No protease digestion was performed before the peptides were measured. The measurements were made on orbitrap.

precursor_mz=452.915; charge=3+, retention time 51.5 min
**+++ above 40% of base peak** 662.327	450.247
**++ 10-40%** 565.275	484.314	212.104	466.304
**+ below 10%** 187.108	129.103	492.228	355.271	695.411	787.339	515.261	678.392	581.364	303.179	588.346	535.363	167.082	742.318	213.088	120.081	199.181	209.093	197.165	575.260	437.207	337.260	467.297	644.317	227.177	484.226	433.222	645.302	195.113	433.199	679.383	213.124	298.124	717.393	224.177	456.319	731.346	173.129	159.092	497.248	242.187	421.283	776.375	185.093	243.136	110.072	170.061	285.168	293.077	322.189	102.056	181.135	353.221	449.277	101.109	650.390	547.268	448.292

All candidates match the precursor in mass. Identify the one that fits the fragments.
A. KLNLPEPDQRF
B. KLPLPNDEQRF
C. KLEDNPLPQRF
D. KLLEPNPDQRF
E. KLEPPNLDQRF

Option D: KLLEPNPDQRF. Number of matched b and y ions: 6 for A, 3 for B, 3 for C, 10 for D and 5 for E.

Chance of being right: 99%
Explained peaks: 101.109 a1, 102.056 imm(E), 120.081 imm(F), 185.093 int PD-CO, 199.181 int LL-CO, 212.104 int PN, 213.088 int PD, 224.177 b2-H2O, 227.177 int LL, 242.187 b2, 243.136 int LE, 285.168 int QR, 322.189 y2, 337.260 b3-H2O, 355.271 b3, 433.222 y3-NH3, 450.247 y3, 456.319 a4, 466.304 b4-H2O, 484.314 b4, 497.248 int PDQR, 547.268 y4-H2O, 565.275 y4, 581.364 b5, 644.317 y5-H2O, 645.302 y5-NH3, 662.327 y5, 695.411 b6, 776.375 y6